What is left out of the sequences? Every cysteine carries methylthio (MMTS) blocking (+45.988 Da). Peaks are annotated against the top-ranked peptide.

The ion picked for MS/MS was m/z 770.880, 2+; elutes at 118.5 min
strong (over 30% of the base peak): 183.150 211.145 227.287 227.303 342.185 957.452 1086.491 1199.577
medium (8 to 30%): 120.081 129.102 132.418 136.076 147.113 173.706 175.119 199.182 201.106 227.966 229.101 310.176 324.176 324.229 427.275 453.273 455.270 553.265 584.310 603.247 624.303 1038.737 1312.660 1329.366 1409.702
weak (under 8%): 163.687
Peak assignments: [(147.113, "y1"), (310.176, "y2"), (553.265, "y4"), (624.303, "y5"), (957.452, "y7"), (1086.491, "y8"), (1199.577, "y9"), (1312.660, "y10"), (1409.702, "y11"), (229.101, "b2"), (342.185, "b3"), (455.270, "b4"), (584.310, "b5"), (129.102, "y1-H2O"), (324.176, "b3-H2O"), (201.106, "a2"), (427.275, "a4"), (183.150, "internal PL-CO"), (211.145, "internal PL"), (324.229, "internal PLL"), (453.273, "internal PLLE"), (120.081, "F immonium"), (136.076, "Y immonium")]
Candidate sequences:
  MPLLEWFANEYK [0.99]
Formula: C74H105N15O19S
Matched intensity: 67%
Observed mass: 1539.745 Da
Order taken from the database: W6-F7, N9-E10

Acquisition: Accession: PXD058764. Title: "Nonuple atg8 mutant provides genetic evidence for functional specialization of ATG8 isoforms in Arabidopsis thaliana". Taxon: Arabidopsis thaliana. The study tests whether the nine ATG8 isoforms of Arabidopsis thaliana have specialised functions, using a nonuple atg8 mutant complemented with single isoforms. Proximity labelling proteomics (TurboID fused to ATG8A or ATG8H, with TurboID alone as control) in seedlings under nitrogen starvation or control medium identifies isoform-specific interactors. Seedlings in ½ MS or nitrogen-free ½ MS overnight, 50 µM biotin 1 h; streptavidin pull-down, on-bead trypsin digestion; nanoLC C18 120 min gradient, Orbitrap Exploris 480 DDA with FAIMS (CV −45/−60/−75 V). Experimental condition: strain: Col-0; material: seedlings, 7-day-old; extract: streptavidin pull-down of biotinylated proteins, on-bead trypsin digest. The peptides result from digestion with trypsin. The measurements used Orbitrap Exploris 480 as the mass spectrometer and HCD for fragmentation.